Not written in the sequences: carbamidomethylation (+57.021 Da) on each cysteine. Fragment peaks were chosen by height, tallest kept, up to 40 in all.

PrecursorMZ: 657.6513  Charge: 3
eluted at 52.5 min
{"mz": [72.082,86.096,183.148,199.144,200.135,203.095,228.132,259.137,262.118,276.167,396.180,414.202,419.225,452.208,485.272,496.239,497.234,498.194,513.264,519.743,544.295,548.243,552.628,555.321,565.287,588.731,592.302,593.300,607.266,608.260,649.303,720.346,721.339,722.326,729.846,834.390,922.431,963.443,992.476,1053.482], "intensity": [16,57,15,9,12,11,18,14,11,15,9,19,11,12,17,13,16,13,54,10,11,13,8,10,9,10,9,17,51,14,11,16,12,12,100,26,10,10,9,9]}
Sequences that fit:
1. ADLNVPLGDNQNITDDTR (high)
PTMs: none | Calculated mass: 1969.9341 Da | Precursor error: -1.0 ppm | Backbone bonds with an ion: 6 of 17 | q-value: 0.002 | From protein: Phosphoglycerate kinase (L484_003011, W9R524) | Precursor neutral mass: 1969.932 Da
Ion assignments:
- 72.082: immonium V
- 86.096: immonium L/I
- 228.132: LN internal
- 259.137: y2-NH3
- 276.167: y2
- 396.180: b4-H2O
- 414.202: b4
- 485.272: a5
- 496.239: b5-NH3
- 497.234: PLGDN internal
- 513.264: b5
- 592.302: b6-H2O
- 593.300: b6-NH3
- 607.266: y5
- 720.346: y6
- 721.339: y13-NH3++
- 729.846: y13++
- 834.390: y7
- 992.476: b10-NH3

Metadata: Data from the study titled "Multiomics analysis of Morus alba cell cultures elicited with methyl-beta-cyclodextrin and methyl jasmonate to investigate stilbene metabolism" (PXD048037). The sample comes from Morus alba. Sample details: material: suspension culture cells; extract: total protein, phenol extraction, tryptic digest. Proteins were cut into peptides with trypsin. The instrument was 6550 iFunnel Q-TOF LC/MS, and the fragmentation method was CID.